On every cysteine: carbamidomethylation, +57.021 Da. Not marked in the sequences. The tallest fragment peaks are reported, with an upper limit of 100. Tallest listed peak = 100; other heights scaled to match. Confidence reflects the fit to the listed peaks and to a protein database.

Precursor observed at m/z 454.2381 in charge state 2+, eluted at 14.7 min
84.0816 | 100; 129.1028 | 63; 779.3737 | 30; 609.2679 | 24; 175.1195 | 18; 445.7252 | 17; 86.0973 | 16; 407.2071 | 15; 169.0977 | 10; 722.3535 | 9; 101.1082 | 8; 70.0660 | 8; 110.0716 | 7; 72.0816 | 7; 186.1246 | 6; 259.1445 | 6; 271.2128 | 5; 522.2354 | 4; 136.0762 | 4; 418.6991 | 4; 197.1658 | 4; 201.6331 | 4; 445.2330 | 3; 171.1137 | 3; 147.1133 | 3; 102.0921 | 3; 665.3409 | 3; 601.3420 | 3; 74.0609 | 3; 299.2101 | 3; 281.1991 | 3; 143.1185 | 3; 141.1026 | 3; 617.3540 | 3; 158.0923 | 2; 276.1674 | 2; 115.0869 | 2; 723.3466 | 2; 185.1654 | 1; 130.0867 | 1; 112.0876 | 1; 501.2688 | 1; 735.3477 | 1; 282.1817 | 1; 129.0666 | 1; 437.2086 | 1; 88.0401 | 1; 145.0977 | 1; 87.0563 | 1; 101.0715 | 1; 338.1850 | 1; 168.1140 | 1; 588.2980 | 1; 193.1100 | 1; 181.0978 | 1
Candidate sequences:
1. KGISDMTR, 99%
Modified residues: none
Chemical formula: C36H66N12O13S
Error: +2.6 ppm
Share of listed intensity explained: 67%
Backbone bonds with an ion: 7 of 7
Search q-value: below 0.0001
Species: Frankia alni
Neutral mass: 906.462 Da
Stretches of unproven order: none
Assigned peaks:
  84.0816 Imm-K-NH3
  779.3737 y(7)
  609.2679 y(5)
  175.1195 y(1)
  445.7252 prec-NH3 2+
  86.0973 Imm-L/I
  407.2071 y(3)
  169.0977 b(2)-NH3
  722.3535 y(6)
  101.1082 a(1)
  186.1246 b(2)
  271.2128 a(3)
  522.2354 y(4)
  445.2330 prec-H2O 2+
  171.1137 int. GI
  74.0609 Imm-T
  299.2101 b(3)
  281.1991 b(3)-H2O
  143.1185 int. GI-CO
  158.0923 y(1)-NH3
  276.1674 y(2)
  112.0876 Imm-R-NH3
  501.2688 b(5)
  282.1817 b(3)-NH3
  88.0401 Imm-D
  168.1140 b(2)-H2O

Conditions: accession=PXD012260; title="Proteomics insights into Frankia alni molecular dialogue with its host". Sample: Frankia alni ACN14a. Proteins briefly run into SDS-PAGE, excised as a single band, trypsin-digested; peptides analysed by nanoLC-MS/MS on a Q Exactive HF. Recorded for this sample: strain: ACN14a. For digestion, trypsin was used.